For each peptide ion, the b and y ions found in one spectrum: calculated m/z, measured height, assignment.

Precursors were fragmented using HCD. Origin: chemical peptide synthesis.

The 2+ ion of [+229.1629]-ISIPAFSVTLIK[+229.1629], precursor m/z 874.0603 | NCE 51
343.254	759	b1
376.276	260	y1
430.286	999	b2
489.360	110	y2
543.370	220	b3
602.444	50	y3
640.423	20	b4
703.492	30	y4
711.460	80	b5
858.529	20	b6
945.561	10	b7

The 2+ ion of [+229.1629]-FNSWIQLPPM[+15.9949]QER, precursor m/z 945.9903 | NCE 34
175.119	558	y1
304.162	88	y2
377.239	588	b1
432.220	147	y3
491.282	441	b2
578.314	529	b3
676.308	59	y5
764.393	735	b4
773.361	705	y6
877.477	646	b5
886.445	118	y7
1005.536	999	b6
1014.504	118	y8
1118.620	970	b7
1127.588	88	y9
1313.667	29	y10
1514.742	29	y12

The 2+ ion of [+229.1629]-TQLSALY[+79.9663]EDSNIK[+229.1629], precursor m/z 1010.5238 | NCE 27
331.218	240	b1
376.276	869	y1
459.276	340	b2
489.360	230	y2
572.361	460	b3
603.403	90	y3
659.393	340	b4
690.435	999	y4
730.430	270	b5
805.462	140	y5
843.514	250	b6
934.504	140	y6
1086.543	90	b7
1177.534	160	y7
1215.586	100	b8
1290.618	140	y8
1330.613	509	b9
1361.655	170	y9
1448.687	250	y10
1531.688	90	b11
1561.771	100	y11
1644.772	160	b12

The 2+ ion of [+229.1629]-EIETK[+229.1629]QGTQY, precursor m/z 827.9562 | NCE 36
182.081	60	y1
359.213	999	b1
472.297	410	b2
530.326	330	b5++
594.355	310	b6++
601.339	659	b3
622.866	380	b7++
673.390	559	b8++
702.387	350	b4
737.419	500	b9++
953.525	300	y6
1054.573	360	y7
1059.645	80	b5
1183.616	250	y8
1296.700	290	y9

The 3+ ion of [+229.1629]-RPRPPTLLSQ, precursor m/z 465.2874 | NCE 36
147.076	350	y1
193.639	20	b1++
234.108	230	y2
386.271	130	b1
417.269	20	b5++
467.793	380	b6++
524.335	999	b7++
580.877	390	b8++
624.393	190	b9++
639.425	40	b3
1047.662	40	b7

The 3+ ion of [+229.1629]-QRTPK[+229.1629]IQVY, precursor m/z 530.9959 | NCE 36
182.081	615	y1
257.669	256	b2++
281.150	231	y2
308.192	77	b3++
358.229	128	b1
514.330	179	b2
535.348	256	b5++
591.890	333	b6++
617.379	102	y8++
655.919	999	b7++
705.453	102	b8++
712.430	128	b4
879.550	51	y5
976.603	307	y6
1077.651	102	y7

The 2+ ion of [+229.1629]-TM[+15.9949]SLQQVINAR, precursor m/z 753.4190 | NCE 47
175.119	999	y1
246.156	250	y2
331.218	500	b1
360.199	210	y3
471.280	20	y8++
473.283	350	y4
478.253	70	b2
565.285	200	b3
572.352	110	y5
678.369	120	b4
700.410	120	y6
806.428	80	b5
828.469	50	y7
941.553	220	y8
1028.585	110	y9

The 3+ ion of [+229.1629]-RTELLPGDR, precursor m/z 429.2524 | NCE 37
175.119	649	y1
193.639	70	b1++
222.614	260	y4++
244.163	40	b2++
279.156	20	y5++
290.146	20	y2
308.684	519	b3++
347.167	100	y3
365.226	250	b4++
386.271	20	b1
421.768	480	b5++
444.220	999	y4
470.295	90	b6++
487.319	10	b2
498.806	150	b7++
556.319	609	b8++
557.304	150	y5
616.362	60	b3
670.388	90	y6
729.446	80	b4
799.431	20	y7
842.530	70	b5
900.479	20	y8

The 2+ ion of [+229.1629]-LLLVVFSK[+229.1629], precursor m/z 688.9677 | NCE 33
343.254	789	b1
376.276	270	y1
456.338	799	b2
463.308	400	y2
569.422	959	b3
610.376	749	y3
668.491	809	b4
709.445	999	y4
767.559	539	b5
808.513	639	y5
914.628	200	b6
921.597	539	y6
1001.660	60	b7
1034.681	420	y7

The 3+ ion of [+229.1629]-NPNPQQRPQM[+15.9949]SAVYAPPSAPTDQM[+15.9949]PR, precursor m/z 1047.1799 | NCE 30
344.213	588	b1
532.794	118	b7++
547.266	353	y4
555.309	118	b3
606.788	588	y11++
797.901	118	b12++
847.436	235	b13++
860.393	118	y7
928.967	353	b14++
964.486	999	b15++
1115.515	118	y10
1116.530	59	y20++
1140.573	59	b19++
1212.568	646	y11
1283.605	118	y12
1297.137	176	b22++
1398.663	176	y25++
1446.668	59	y13
1927.965	59	b15

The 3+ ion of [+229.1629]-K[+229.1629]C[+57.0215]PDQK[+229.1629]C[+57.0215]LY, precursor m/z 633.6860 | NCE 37
182.081	20	y1
294.218	120	b1++
295.165	10	y2
374.233	140	b2++
422.759	20	b3++
455.196	20	y3
480.273	999	b4++
544.302	90	b5++
576.800	30	y7++
587.428	80	b1
722.931	40	b6++
747.459	30	b2
812.454	90	y4
940.512	300	y5
959.538	110	b4
1055.539	30	y6
1087.597	40	b5
1152.592	130	y7
1312.623	90	y8

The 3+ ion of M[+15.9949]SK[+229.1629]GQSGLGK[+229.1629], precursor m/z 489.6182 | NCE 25
235.075	70	b2
273.694	30	y3++
296.670	40	b3++
325.181	30	b4++
376.276	230	y1
389.210	290	b5++
432.726	200	b6++
433.297	999	y2
461.237	120	b7++
517.779	120	b8++
546.381	210	y3
592.333	70	b3
603.403	500	y4
616.890	120	y8++
649.354	50	b4
660.406	50	y9++
690.435	549	y5
777.413	40	b5
875.515	30	y7

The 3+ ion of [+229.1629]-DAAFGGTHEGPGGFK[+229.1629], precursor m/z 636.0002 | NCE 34
345.197	220	b1
367.724	80	y5++
376.276	490	y1
396.234	20	y6++
416.234	200	b2
487.271	529	b3
493.748	280	b8++
523.344	170	y2
529.285	60	y8++
558.270	230	b9++
580.366	270	y3
586.780	170	b10++
634.340	340	b4
636.830	30	y11++
637.387	350	y4
663.817	20	b12++
691.361	250	b5
710.365	20	y12++
734.440	619	y5
748.383	599	b6
765.862	20	b14++
791.461	929	y6
849.430	999	b7
920.504	310	y7
986.489	60	b8
1057.563	30	y8
1115.532	50	b9
1172.553	20	b10
1272.653	20	y11

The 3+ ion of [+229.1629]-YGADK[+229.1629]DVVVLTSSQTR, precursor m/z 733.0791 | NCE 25
175.119	120	y1
276.167	10	y2
393.234	80	b1
450.255	10	b2
491.257	20	y4
497.292	50	b5++
521.292	10	b3
554.806	999	b6++
578.289	70	y5
604.340	330	b7++
636.319	390	b4
653.874	500	b8++
679.337	140	y6
703.408	430	b9++
759.950	290	b10++
781.459	779	y12++
792.421	180	y7
810.474	140	b11++
838.973	40	y13++
874.491	30	y14++
891.489	200	y8
897.506	40	b13++
903.002	170	y15++
961.535	40	b14++
990.558	140	y9
1012.059	110	b15++
1089.626	300	y10
1306.741	30	b8